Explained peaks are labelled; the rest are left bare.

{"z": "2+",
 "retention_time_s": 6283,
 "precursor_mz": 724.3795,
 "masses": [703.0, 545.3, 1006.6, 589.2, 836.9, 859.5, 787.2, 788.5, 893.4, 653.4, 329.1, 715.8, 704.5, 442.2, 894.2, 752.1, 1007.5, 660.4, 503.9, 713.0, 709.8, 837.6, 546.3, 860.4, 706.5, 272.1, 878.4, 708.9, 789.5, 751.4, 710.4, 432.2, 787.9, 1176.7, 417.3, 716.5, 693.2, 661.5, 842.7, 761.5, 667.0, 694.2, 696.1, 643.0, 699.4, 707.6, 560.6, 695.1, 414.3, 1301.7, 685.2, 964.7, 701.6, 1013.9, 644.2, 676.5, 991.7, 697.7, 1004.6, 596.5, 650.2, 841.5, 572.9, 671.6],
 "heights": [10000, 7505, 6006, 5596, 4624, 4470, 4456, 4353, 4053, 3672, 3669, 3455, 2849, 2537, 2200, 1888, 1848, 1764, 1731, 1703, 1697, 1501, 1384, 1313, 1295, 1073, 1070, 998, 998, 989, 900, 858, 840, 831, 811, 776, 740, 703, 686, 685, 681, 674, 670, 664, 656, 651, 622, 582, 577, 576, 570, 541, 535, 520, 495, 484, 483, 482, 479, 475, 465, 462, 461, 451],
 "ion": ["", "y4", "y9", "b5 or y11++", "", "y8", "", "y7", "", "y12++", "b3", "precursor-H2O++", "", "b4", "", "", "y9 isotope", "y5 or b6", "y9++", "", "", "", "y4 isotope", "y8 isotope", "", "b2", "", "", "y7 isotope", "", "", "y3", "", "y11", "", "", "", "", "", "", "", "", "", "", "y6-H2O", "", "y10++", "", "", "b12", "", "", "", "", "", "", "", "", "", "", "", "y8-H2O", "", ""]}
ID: (+43.01)-VEGIFAAGDIREK
Confidence in the match: 0.90
Mods: carbamylation on the N-terminus | Molecular formula: C63H102N18O21 | Calculated monoisotopic mass: 1446.7467 Da | Backbone bonds with an ion: 9 of 12 | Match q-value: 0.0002 | Source protein: Thioredoxin reductase (trxB, P80880) | Protein positions: 270-282 | Neutral mass: 1446.744 Da | Order not shown by the fragments: A7-D9, R11-E12

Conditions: The sample under study is from Bacillus subtilis subsp. subtilis str. 168. Protease for the digest: trypsin. Fragmentation technique: CID. Fragment masses are of low resolution, good to about 0.5 m/z.